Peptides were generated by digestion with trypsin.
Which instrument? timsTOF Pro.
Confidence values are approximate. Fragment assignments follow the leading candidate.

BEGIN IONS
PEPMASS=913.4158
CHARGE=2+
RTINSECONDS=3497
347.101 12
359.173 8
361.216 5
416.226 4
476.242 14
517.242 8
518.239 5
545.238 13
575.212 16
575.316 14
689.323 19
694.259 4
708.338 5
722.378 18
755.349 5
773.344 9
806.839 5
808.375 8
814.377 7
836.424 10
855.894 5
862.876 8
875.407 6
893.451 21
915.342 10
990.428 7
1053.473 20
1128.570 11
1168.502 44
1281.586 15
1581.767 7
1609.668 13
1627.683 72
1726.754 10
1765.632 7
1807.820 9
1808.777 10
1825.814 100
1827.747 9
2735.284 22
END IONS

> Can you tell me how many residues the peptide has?
Residue count: 16.

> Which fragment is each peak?
361.22 [y3 +VSR] | 476.24 [y4 +D] | 575.32 [y5 +V] | 722.38 [y6 +F] | 836.42 [y7 +N] | 893.45 [y8 +G] | 1053.47 [y9 +C[+57.0215]] | 1168.50 [y10 +D] | 1281.59 [y11 +L] | 1627.68 [y14 +C[+57.0215]GE] | 1726.75 [y15 +V] | 359.17 [b3 +VVC[+57.0215]] | 545.24 [b5 +GE] | 773.34 [b7 +LD] | 518.24 [y9-H2O++] | 1609.67 [y14-H2O] | 755.35 [b7-H2O] | 517.24 [a5] | 1825.81 [p] | 347.10 [int. C[+57.0215]GE]

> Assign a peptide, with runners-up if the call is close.
VVC[+57.0215]GELDC[+57.0215]GNFVDVSR (prob. 99%)

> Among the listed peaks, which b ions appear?
b3, b5 and b7.